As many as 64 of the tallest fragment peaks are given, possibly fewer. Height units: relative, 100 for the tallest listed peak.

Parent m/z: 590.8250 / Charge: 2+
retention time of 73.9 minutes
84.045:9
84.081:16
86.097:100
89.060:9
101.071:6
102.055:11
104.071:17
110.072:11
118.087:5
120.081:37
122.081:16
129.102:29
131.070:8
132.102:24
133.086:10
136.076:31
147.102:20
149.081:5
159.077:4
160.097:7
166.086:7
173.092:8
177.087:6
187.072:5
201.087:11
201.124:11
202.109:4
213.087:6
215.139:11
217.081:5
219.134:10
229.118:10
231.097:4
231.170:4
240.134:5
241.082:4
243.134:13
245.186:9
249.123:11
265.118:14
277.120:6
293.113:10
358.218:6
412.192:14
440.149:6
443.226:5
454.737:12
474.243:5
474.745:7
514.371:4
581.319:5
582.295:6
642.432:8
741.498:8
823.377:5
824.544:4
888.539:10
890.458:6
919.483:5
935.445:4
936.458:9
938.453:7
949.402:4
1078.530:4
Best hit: YEM[Oxidation]VQRILL - very high, 99%
Modifications: oxidation on M3
Molecular formula: C53H89N13O15S
Calculated mass: 1179.6322 Da
Cleavages seen: 7 of 8
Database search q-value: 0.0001
Protein: Ral GTPase-activating protein subunit alpha-2 (RALGAPA2, Q2PPJ7)
Order taken from the database: Y1-E2
Explained peaks:
imm E-H2O 84.05
imm L/I 86.10
imm Q 101.07
imm E 102.06
y1 132.10
imm Y 136.08
y2 245.19
a2 265.12
b2 293.11
b6++ 412.19
b3 440.15
y4 514.37
y5 642.43
y6 741.50
b6 823.38
y7 888.54
b7 936.46

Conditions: Species: Homo sapiens. Sample conditions: strain: HMy2.C1R transfected with HLA-B*40:02; material: B lymphoblastoid cells; extract: HLA class I-bound peptides (W6/32 immunoaffinity, acid elution). Keep in mind that nobody digested this sample with a protease before measuring it. Data were collected with HCD fragmentation on Q Exactive.